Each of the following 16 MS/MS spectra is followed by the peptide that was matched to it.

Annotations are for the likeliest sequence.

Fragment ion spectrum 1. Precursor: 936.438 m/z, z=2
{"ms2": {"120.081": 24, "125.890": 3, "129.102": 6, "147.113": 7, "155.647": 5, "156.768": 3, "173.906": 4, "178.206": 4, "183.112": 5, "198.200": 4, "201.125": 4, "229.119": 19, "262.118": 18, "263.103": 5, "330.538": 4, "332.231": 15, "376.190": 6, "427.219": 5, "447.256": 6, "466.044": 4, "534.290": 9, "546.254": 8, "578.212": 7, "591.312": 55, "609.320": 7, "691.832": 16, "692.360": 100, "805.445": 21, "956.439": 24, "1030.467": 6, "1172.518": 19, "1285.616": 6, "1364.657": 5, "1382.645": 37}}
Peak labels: 147.113: y1 +K; 332.231: y3 +GK; 447.256: y4 +D; 534.290: y5 +S; 591.312: y6 +G; 692.360: y7 +T; 805.445: y8 +L; 956.439: y9 +C[+47.9847]; 1172.518: y11 +TD; 1285.616: y12 +L; 1382.645: y13 +P; 691.832: y13++; 229.119: b2 +LD; 376.190: b3 +F; 129.102: y1-H2O; 1364.657: y13-H2O; 201.125: a2; 262.118: int(FN); 263.103: int(DF); 427.219: int(PLTD); 578.212: int(PLTDC[+47.9847]); 120.081: immonium F
Proposed peptide: LDFNPLTDC[+47.9847]LTGSDGKK [fairly confident, 90%]

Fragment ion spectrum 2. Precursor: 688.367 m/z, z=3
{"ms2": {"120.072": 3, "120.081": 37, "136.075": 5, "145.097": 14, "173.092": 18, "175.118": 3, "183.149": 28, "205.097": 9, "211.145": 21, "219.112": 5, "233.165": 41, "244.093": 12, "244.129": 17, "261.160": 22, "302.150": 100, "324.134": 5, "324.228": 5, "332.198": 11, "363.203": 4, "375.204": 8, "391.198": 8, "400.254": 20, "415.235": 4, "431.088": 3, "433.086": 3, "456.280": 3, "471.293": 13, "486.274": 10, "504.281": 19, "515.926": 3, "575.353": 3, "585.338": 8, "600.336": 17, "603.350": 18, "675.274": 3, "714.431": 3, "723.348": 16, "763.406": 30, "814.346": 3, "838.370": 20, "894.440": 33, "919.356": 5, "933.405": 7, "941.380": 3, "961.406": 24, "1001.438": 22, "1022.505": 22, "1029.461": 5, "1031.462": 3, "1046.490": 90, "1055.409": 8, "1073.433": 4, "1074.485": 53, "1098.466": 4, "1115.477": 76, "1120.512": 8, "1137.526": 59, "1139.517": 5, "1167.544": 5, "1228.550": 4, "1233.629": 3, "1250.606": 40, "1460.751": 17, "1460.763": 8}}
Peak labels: 400.254: y4; 471.293: y5 +A; 600.336: y6 +E; 763.406: y7 +Y; 894.440: y8 +M; 1022.505: y9 +Q; 1137.526: y10 +N[+0.9840]; 1250.606: y11 +L; 1460.751: y13 +PI; 173.092: b2 +TA; 244.129: b3 +A; 391.198: b4 +F; 504.281: b5 +L; 603.350: b6 +V; 486.274: b5-H2O; 585.338: b6-H2O; 145.097: a2; 363.203: a4; 575.353: a6; 324.228: int(PIL); 332.198: int(AFL); 120.081: immonium F; 136.075: immonium Y
Proposed peptide: TAAFLVPILN[+0.9840]QMYEAGPVK [fairly confident, 95%]

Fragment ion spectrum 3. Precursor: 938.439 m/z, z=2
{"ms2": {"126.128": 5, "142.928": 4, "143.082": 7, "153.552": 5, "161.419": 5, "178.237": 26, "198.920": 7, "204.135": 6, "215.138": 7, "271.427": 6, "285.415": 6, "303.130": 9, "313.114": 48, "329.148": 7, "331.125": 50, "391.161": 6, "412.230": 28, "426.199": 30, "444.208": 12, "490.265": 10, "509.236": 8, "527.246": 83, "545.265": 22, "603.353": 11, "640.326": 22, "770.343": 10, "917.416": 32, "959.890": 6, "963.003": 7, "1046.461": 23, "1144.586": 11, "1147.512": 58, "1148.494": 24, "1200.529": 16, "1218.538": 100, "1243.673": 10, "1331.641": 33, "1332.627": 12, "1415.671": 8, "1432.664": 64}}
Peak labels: 412.230: y3 +HQK; 770.343: y6 +NED; 917.416: y7 +F; 1046.461: y8 +E; 1147.512: y9 +T; 1218.538: y10 +A; 1331.641: y11 +L; 1432.664: y12 +T; 331.125: b3 +[+43.0058]-ADT; 444.208: b4 +L; 545.265: b5 +T; 1200.529: y10-H2O; 1415.671: y12-NH3; 313.114: b3-H2O; 426.199: b4-H2O; 527.246: b5-H2O; 640.326: b6-H2O; 303.130: a3; 215.138: int(TL); 391.161: int(EFN)
Proposed peptide: [+43.0058]-ADTLTLATEFNEDHQK [fairly confident, 90%]

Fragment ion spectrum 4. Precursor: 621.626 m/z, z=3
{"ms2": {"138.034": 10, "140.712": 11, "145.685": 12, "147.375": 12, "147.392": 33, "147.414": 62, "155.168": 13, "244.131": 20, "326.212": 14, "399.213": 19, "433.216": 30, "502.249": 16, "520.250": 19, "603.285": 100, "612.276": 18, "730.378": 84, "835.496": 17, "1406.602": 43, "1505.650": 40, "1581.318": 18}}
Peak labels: 399.213: y3 +SHR; 730.378: y6 +PPH; 1406.602: y12; 244.131: b3 +AAT
Proposed peptide: AATIVGDC[+57.0215]ENTPPHSHR picked at isotope +1 [fairly confident, 90%]

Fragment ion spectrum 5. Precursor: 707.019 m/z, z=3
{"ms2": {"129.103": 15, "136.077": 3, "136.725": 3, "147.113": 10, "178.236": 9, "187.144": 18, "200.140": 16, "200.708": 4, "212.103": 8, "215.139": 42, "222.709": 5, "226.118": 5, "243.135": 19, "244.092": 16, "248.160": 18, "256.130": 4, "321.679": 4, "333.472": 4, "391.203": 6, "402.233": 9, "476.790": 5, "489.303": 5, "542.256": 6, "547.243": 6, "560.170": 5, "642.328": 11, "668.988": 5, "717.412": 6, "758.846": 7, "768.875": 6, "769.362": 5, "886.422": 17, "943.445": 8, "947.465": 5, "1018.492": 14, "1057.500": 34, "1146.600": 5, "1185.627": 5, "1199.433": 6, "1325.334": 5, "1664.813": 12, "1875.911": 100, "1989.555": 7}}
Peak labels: 147.113: y1 +K; 248.160: y2 +T; 489.303: y5 +GAL; 717.412: y7 +VE; 947.465: y9 +DD; 1146.600: y11 +KA; 1664.813: y16; 1875.911: y18 +PN; 668.988: y19+++ +E; 243.135: b2 +IE; 129.103: y1-H2O; 542.256: b10-NH3++; 215.139: a2; 200.140: int(KA); 212.103: int(PN)
Proposed peptide: IEPNKSDGMKADDVEGALTK picked at isotope +1 [confident, 99%]

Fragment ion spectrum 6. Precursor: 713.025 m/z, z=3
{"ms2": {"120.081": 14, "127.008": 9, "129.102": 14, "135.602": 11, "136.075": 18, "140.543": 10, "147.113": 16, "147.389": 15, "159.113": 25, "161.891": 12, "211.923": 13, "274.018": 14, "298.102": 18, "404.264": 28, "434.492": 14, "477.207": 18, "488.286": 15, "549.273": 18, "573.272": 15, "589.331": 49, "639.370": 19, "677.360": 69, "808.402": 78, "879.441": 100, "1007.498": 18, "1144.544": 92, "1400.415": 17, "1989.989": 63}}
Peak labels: 147.113: y1 +K; 404.264: y3 +TR; 677.360: y6 +GSE; 808.402: y7 +M; 879.441: y8 +A; 639.370: b5; 1144.544: b9; 129.102: y1-H2O; 120.081: immonium F
Proposed peptide: FLQHIFQDDIAMGSETRK picked at isotope +1 [fairly confident, 90%]

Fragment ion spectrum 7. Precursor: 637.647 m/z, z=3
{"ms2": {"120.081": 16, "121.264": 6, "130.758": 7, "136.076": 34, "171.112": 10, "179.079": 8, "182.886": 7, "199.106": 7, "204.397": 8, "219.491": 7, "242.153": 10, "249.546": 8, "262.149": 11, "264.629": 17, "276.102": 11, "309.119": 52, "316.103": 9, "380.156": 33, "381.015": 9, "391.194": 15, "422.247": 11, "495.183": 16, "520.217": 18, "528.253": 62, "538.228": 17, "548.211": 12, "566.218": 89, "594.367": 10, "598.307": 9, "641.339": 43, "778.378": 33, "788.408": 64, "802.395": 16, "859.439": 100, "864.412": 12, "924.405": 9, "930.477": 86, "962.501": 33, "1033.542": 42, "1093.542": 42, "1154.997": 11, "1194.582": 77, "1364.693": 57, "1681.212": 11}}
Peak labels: 262.149: y2 +SR; 391.194: y3 +E; 528.253: y4 +H; 264.629: y4++; 641.339: y5 +I; 788.408: y6 +F; 859.439: y7 +A; 930.477: y8 +A; 1093.542: y9 +Y; 1194.582: y10 +T; 1364.693: y12 +GI; 802.395: y14-NH3++; 171.112: int(GI); 276.102: int(M[+15.9949]Q); 120.081: immonium F; 136.076: immonium Y
Proposed peptide: AAM[+15.9949]QQGITYAAFIHESR picked at isotope +1 [confident, 99%]

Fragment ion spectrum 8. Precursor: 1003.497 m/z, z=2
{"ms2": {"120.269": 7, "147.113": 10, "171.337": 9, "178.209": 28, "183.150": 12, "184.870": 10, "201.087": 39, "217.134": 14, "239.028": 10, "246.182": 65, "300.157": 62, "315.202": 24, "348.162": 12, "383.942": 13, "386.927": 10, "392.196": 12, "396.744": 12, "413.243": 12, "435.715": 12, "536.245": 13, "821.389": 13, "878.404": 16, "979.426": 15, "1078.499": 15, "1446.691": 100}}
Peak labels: 147.113: y1 +K; 536.245: y4 +GNW[+31.9898]; 821.389: y7 +LGD; 878.404: y8 +G; 1446.691: y14; 201.087: b2 +AE; 300.157: b3 +V; 413.243: b4 +L; 348.162: y2-NH3
Proposed peptide: AEVLFPGDVVTGLGDGNW[+31.9898]K [fairly confident, 85%]

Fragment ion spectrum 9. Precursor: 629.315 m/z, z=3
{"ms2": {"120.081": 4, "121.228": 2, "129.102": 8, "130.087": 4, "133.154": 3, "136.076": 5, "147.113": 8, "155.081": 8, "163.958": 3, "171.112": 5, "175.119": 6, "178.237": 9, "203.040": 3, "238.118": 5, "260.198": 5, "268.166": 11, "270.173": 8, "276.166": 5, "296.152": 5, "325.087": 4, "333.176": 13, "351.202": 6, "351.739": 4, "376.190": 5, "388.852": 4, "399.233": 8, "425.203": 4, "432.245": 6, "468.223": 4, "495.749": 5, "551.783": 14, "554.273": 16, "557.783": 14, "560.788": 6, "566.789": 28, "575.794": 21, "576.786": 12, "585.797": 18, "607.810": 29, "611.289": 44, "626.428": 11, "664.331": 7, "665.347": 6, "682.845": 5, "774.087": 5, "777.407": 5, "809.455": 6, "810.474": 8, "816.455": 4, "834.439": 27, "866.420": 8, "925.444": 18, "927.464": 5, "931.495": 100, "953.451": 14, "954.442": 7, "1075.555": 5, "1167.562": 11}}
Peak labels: 147.113: y1 +K; 333.176: y3 +GE; 432.245: y4 +V; 664.331: y6 +TM; 777.407: y7 +L; 834.439: y8 +G; 931.495: y9 +P; 1075.555: y11 +GS; 554.273: b6; 611.289: b7 +G; 866.420: b10 +PTG; 953.451: b11 +S; 129.102: y1-H2O; 130.087: y1-NH3; 425.203: b10-NH3++; 468.223: b11-H2O++; 925.444: a11; 155.081: int(GP); 171.112: int(GL); 268.166: int(PGL)
Proposed peptide: GDRGPAGPTGSPGLTMVGEK picked at isotope +2 [confident, 99%]

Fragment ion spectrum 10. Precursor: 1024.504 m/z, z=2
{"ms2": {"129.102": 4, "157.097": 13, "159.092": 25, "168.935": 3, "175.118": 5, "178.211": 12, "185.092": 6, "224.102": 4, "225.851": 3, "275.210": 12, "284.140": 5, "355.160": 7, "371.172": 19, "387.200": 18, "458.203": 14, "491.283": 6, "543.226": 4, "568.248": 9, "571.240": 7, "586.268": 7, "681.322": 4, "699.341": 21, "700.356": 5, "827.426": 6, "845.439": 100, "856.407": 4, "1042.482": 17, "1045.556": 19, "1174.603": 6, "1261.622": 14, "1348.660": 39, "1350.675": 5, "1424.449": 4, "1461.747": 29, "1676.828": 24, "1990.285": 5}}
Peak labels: 275.210: y2 +KK; 491.283: y4 +TD; 845.439: y7 +PQE; 1045.556: y9 +SL; 1174.603: y10 +E; 1261.622: y11 +S; 1348.660: y12 +S; 1461.747: y13 +L; 1676.828: y15 +SQ; 185.092: b2 +SP; 371.172: b3 +W; 458.203: b4 +S; 586.268: b5 +Q; 699.341: b6 +L; 129.102: y1-H2O; 827.426: y7-H2O; 568.248: b5-H2O; 157.097: a2; 284.140: int(PW); 355.160: int(PQE); 571.240: int(PQETD); 159.092: immonium W
Proposed peptide: SPWSQLSSESLPQETDKK picked at isotope +1 [confident, 99%]

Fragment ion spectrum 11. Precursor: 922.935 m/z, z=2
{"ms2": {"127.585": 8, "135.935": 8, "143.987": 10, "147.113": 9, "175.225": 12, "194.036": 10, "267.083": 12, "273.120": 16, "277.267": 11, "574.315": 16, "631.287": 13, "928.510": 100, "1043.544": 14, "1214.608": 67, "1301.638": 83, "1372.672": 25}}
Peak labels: 147.113: y1 +K; 574.315: y5; 928.510: y9; 1043.544: y10 +N[+0.9840]; 1214.608: y12 +GN; 1301.638: y13 +S; 1372.672: y14 +A; 273.120: int(SGQ)
Proposed peptide: AESGQASGNN[+0.9840]PSGLNEAIK [fairly confident, 85%] or AESGQASGN[+0.9840]NPSGLNEAIK [doubtful, 5%]

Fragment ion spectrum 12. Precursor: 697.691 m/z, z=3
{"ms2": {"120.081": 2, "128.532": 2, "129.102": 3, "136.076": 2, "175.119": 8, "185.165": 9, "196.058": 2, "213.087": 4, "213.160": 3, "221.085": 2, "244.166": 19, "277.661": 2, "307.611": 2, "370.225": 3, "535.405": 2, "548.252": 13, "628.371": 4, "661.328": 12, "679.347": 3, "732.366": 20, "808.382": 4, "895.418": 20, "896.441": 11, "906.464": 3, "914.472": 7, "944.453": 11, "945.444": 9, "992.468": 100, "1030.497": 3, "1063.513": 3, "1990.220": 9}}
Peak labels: 175.119: y1 +R; 679.347: y5; 808.382: y6 +E; 895.418: y7 +S; 992.468: y8 +P; 1063.513: y9 +A; 213.160: b2 +VL; 914.472: b8; 661.328: y5-H2O; 185.165: a2; 120.081: immonium F
Proposed peptide: VLEDKELSLAPSEELFDR picked at isotope +1 [fairly confident, 90%]

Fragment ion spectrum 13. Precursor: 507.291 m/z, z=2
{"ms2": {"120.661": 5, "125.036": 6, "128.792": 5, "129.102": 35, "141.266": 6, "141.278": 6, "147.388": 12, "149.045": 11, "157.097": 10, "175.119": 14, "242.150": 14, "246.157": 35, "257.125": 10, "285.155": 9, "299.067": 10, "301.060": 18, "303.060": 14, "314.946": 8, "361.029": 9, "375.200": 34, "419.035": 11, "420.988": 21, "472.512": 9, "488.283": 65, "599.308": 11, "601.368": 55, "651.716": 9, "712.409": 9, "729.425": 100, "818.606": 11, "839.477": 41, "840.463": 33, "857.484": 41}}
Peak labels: 175.119: y1 +R; 246.157: y2 +A; 375.200: y3 +E; 488.283: y4 +I; 601.368: y5 +L; 729.425: y6 +Q; 857.484: y7 +Q; 157.097: b1 +[+43.0058]-I; 285.155: b2 +Q; 840.463: y7-NH3; 129.102: a1; 242.150: int(QL); 257.125: int(QQ)
Proposed peptide: [+43.0058]-IQQLIEAR [fairly confident, 90%]

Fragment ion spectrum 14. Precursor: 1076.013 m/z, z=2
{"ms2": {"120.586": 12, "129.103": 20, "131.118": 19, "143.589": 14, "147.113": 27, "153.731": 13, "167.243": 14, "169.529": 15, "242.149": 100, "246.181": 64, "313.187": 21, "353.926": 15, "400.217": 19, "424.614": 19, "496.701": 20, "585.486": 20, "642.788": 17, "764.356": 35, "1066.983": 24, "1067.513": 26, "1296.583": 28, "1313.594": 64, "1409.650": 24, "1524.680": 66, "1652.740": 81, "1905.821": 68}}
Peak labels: 147.113: y1 +K; 246.181: y2 +V; 1296.583: y11; 1409.650: y12 +L; 1524.680: y13 +D; 1652.740: y14 +Q; 242.149: b2 +LQ; 313.187: b3 +A; 400.217: b4 +S; 1313.594: b12; 1905.821: b17; 129.103: y1-H2O; 1067.513: precursor-NH3++
Proposed peptide: LQASVQDLSSFDQYATEVK with a sodium ion in place of a proton (+21.982 Da) (unlocalised) [fairly confident, 90%]

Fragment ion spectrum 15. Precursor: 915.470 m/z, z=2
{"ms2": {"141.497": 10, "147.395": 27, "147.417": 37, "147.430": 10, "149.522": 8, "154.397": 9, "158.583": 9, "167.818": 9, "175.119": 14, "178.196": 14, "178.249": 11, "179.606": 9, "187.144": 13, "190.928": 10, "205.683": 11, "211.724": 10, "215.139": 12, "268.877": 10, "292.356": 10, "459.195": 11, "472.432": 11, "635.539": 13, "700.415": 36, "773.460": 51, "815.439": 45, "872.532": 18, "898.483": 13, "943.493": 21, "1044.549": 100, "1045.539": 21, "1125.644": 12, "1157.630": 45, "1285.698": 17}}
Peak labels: 175.119: y1 +R; 700.415: y6; 815.439: y7 +N[+0.9840]; 943.493: y8 +Q; 1044.549: y9 +T; 1157.630: y10 +I; 1285.698: y11 +Q; 215.139: b2 +TL; 187.144: a2
Proposed peptide: TLNDTQITQN[+0.9840]NNILAR [fairly confident, 90%]

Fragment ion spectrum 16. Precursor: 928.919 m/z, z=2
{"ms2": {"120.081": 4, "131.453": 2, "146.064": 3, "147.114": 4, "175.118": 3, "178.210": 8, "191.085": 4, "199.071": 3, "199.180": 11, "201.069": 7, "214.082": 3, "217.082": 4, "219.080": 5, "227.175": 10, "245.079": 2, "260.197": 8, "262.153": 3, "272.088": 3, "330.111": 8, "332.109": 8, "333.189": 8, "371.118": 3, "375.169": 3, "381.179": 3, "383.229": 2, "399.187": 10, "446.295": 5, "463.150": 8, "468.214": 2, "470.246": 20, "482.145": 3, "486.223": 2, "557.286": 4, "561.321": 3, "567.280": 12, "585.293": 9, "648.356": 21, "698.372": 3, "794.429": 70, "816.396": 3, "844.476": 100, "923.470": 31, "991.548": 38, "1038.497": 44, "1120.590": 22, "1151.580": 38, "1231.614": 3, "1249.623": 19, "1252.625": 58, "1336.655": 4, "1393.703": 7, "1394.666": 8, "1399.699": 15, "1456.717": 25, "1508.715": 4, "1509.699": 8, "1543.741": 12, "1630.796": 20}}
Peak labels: 147.114: y1 +K; 260.197: y2 +I; 446.295: y4 +SV; 561.321: y5 +D; 648.356: y6 +S; 844.476: y8 +PV; 991.548: y9 +F; 1120.590: y10 +E; 1249.623: y11 +E; 1336.655: y12 +S; 1393.703: y13 +G; 1508.715: y14 +D; 219.080: b2 +MS; 463.150: b4 +ED; 1231.614: y11-H2O; 201.069: b2-H2O; 330.111: b3-H2O; 191.085: a2; 332.109: int(SED); 399.187: int(PVSD); 486.223: int(PVSDS); 120.081: immonium F
Proposed peptide: MSEDGSEEFPVSDSVIK picked at isotope +1 [confident, 99%]

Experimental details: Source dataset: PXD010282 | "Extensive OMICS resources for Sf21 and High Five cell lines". Organisms in this study: Spodoptera frugiperda and Trichoplusia ni. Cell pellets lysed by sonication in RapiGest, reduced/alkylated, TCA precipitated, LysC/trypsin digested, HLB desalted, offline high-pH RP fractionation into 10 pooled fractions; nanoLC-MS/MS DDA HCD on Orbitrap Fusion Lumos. The digesting enzyme was trypsin. These are deconvoluted peaks, so an ion of higher charge, the precursor included, can appear at its 1+ m/z.